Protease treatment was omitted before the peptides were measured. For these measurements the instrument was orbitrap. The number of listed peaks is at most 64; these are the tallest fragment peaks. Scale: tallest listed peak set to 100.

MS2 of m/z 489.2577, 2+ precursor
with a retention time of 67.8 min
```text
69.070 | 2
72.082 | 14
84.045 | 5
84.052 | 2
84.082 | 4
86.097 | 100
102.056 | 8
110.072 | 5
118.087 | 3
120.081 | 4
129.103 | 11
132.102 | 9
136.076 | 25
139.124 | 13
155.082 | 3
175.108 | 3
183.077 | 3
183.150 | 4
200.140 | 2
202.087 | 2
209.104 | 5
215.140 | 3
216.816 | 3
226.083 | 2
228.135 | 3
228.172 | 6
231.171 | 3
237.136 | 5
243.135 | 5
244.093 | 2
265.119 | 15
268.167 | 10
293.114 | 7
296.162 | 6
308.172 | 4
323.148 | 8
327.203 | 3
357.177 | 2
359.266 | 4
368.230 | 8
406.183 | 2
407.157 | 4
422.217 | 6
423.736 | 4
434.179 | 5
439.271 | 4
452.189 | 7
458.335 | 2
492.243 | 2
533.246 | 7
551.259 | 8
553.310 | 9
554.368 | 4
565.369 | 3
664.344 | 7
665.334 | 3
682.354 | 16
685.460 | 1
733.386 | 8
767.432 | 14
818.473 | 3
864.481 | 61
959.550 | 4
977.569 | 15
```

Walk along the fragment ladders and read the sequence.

Precursor m/z 489.2577 at 2+ works out to 976.501 Da neutral mass.

Series: y; read from: C-terminus; start: water plus a proton (19.018):
y1 132.102: +113.084 = L/I
y2 231.171: +99.069 = V
y3 368.230: +137.059 = H
y4 439.271: +71.041 = A
y5 553.310: +114.039 = N
y6 682.354: +129.044 = E
Final y -> MH+: 295.15 = residues left unassigned

Starting from a proton (1.007), the b series reads from the N-terminus:
b(n) 183.077: +182.070 = residues left unassigned
b(n) 296.162: +113.085 = L/I

These steps get as far as [gap 182.070]LENAHVL, leaving the gaps open. L stands for leucine or isoleucine, which have the same mass.

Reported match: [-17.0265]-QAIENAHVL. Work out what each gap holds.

182.070 = [-17.0265]-QA (calculated 182.069)
Its calculated mass is 976.498 Da, and the precursor gives 976.501.

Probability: 99%
Fragment matches:
72.082  imm. V
84.045  a1
86.097  imm. L/I
102.056  imm. E
110.072  imm. H
132.102  y1
155.082  a2
183.077  b2
231.171  y2
268.167  a3
296.162  b3
308.172  AHV internal
323.148  NAH internal
357.177  IEN internal
368.230  y3
422.217  NAHV internal
439.271  y4
452.189  ENAH internal
553.310  y5
664.344  y6-H2O
665.334  y6-NH3
682.354  y6